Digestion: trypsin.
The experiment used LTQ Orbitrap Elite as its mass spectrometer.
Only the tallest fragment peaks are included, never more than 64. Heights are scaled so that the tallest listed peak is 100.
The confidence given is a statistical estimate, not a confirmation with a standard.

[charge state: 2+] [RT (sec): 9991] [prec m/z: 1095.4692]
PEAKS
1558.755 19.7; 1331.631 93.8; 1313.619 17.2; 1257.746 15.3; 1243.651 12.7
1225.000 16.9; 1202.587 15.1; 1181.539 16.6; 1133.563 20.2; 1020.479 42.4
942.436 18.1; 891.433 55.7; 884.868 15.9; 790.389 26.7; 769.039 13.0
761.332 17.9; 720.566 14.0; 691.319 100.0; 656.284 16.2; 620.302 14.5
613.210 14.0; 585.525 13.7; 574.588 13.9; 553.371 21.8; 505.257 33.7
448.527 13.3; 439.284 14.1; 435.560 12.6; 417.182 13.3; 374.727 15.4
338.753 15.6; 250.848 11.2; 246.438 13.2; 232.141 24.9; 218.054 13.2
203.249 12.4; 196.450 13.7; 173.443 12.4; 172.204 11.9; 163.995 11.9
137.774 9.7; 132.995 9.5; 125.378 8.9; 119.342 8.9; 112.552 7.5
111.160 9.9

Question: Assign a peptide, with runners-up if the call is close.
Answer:
  SSETENIES[Phospho]LETVGEC[Carbamidomethyl]LGR - near certain, 99%

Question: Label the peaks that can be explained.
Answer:
y2 232.14
y4 505.26
y6 691.32
b7 761.33
y7 790.39
y8 891.43
y9 1020.48
y10 1133.56
y11-H3PO4 1202.59
y12-H3PO4 1331.63
y14-H3PO4 1558.76